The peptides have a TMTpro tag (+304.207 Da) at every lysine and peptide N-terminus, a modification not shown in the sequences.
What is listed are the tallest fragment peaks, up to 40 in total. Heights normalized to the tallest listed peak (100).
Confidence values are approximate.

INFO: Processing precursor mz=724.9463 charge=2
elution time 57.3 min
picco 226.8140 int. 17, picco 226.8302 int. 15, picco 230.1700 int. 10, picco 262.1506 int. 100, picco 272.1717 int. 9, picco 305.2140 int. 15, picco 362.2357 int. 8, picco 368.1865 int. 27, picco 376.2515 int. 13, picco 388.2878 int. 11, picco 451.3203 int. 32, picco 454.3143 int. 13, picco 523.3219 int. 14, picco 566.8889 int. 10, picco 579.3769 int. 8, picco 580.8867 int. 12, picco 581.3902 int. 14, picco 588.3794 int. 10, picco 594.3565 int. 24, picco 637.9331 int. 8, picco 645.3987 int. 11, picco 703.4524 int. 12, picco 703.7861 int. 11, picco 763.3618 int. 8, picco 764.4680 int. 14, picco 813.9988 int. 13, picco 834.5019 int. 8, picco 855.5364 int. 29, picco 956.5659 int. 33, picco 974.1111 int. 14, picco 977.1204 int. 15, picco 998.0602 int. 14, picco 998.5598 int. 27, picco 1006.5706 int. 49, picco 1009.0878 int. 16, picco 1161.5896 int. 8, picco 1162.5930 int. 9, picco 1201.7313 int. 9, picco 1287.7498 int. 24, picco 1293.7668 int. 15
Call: AFAPLGHK
Estimated confidence: 99%
Close rivals: none
Precursor error: -1.1 ppm | Explained intensity: 21% | Cleavages seen: 6 of 7 | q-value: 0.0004 | Source protein: Porin (Bd0574, Q6MQA4) | Protein positions: 347-354 | Protein's organism: Bdellovibrio bacteriovorus | Residues the ladder does not order: P4-L5
Interpreted peaks:
451.3203 → y1
855.5364 → y5
594.3565 → b3
305.2140 → cleaved tag
523.3219 → b2
376.2515 → b1
645.3987 → y3
588.3794 → y2

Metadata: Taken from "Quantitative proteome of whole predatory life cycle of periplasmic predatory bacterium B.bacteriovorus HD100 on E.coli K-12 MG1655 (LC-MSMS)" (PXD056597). The biological source of the sample is Bdellovibrio bacteriovorus HD100. Conditions of this sample: strain: HD100 and K-12 MG1655; material: cell pellet; genotype: wild type; medium: Ca/HEPES buffer. Proteolysis was carried out with trypsin. Instrument for these spectra: Orbitrap Fusion Lumos.